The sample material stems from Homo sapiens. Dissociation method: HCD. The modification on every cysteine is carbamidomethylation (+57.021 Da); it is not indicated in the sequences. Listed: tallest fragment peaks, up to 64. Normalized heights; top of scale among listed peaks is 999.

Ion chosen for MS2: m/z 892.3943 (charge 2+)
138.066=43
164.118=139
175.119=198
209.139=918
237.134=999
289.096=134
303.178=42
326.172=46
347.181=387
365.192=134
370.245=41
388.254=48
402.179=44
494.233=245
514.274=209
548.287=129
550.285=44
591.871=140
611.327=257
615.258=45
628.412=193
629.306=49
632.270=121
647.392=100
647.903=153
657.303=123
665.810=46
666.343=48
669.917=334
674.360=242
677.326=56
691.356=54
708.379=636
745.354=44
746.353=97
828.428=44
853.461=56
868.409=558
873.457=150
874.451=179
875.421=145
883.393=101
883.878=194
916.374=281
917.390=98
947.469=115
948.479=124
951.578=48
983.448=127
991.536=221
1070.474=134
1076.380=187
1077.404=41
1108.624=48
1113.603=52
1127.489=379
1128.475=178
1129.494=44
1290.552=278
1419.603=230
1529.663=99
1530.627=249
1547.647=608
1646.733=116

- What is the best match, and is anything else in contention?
  HVQEYGSDCPPPNQR
Certainty: firm, 99%
Other contenders: -

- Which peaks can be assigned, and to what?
  175.119,y1
209.139,a2
237.134,b2
303.178,y2
347.181,b3-H2O
365.192,b3
494.233,b4
514.274,y4
611.327,y5
629.306,a5
657.303,b5
691.356,y6-NH3
708.379,y6
868.409,y7
883.393,precursor-H2O(2+)
883.878,precursor-NH3(2+)
916.374,b8
983.448,y8
1070.474,y9
1127.489,y10
1290.552,y11
1419.603,y12
1529.663,y13-H2O
1530.627,y13-NH3
1547.647,y13
1646.733,y14

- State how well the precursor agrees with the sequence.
  Against the calculated m/z of 892.3945, the error is -0.2 ppm.

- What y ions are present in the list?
  y1, y2, y4, y5, y6, y7, y8, y9, y10, y11, y12, y13 and y14.

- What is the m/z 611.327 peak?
  The signal at m/z 611.327 is annotated y5: the last 5 residues (PPNQR), charge 1+.